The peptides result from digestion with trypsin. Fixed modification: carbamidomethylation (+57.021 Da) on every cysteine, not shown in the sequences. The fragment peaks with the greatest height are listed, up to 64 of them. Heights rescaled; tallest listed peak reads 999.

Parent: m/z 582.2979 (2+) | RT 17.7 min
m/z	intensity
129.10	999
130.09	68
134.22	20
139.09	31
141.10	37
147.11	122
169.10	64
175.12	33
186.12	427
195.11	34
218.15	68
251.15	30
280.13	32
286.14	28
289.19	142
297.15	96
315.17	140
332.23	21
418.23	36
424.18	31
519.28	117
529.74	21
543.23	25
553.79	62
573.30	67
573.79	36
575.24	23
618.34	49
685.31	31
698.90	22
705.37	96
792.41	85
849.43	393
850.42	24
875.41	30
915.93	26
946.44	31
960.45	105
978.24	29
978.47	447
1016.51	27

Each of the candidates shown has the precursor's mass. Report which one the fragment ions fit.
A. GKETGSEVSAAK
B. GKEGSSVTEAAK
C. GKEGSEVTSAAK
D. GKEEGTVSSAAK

The answer is B. Ion types: b and y; matched: 10 for A, 15 for B, 12 for C and 10 for D.

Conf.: 0.99
Ions assigned:
129.10: y1-18
130.09: y1-17
147.11: y1
169.10: b2-17
186.12: b2
218.15: y2
289.19: y3
297.15: b3-18
315.17: b3
418.23: y4
519.28: y5
553.79: y11^2+
573.30: precursor-18^2+
573.79: precursor-17^2+
618.34: y6
705.37: y7
792.41: y8
849.43: y9
875.41: b9
946.44: b10
960.45: y10-18
978.47: y10